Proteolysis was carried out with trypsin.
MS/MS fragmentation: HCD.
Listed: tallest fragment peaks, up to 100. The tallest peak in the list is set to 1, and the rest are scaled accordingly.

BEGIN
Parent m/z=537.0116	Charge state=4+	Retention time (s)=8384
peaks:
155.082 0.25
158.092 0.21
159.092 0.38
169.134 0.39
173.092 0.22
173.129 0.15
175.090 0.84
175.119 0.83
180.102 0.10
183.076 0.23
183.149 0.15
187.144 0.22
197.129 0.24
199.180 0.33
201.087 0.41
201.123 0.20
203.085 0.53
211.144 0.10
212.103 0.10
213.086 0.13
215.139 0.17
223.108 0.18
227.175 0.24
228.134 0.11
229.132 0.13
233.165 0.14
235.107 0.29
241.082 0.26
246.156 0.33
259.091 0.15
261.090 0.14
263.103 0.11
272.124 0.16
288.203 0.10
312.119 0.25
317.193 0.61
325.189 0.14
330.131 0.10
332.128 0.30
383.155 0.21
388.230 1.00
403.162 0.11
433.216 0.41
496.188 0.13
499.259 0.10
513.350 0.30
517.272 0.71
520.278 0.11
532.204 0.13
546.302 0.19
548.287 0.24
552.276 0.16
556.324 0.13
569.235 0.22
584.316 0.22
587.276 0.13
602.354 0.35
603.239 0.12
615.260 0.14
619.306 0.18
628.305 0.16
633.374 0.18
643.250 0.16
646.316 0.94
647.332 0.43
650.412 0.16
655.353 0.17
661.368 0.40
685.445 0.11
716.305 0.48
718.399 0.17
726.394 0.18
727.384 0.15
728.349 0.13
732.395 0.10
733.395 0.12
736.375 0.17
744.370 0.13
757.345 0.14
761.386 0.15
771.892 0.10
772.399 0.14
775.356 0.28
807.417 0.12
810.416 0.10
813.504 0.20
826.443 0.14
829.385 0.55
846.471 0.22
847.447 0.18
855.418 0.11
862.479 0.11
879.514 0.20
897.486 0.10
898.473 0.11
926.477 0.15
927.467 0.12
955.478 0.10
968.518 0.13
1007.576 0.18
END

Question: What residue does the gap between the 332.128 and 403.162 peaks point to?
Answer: The distance between the peaks is 71.034, which fits the residue mass of alanine (A), 71.037.

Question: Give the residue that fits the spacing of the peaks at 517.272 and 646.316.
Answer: The gap comes to 129.044. The residue that fits is glutamate (E), residue mass 129.043.

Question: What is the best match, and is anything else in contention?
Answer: AMEAEAAGLREQLEEEAAAR, probability 99%

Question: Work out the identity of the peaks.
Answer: 158.092: y1-NH3; 175.090: a2; 175.119: y1; 203.085: b2; 229.132: y2-NH3; 246.156: y2; 272.124: int. AEA; 312.119: int. EAE-H2O; 317.193: y3; 330.131: int. EAE; 332.128: b3; 388.230: y4; 403.162: b4; 499.259: y5-H2O; 517.272: y5; 532.204: b5; 603.239: b6; 628.305: y6-H2O; 646.316: y6; 736.375: y13^2+; 757.345: y7-H2O; 771.892: y14^2+; 772.399: y14^2+ M+1; 775.356: y7; 807.417: y15^2+

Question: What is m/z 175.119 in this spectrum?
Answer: m/z 175.119 = y1; the last residue (R), charge 1+.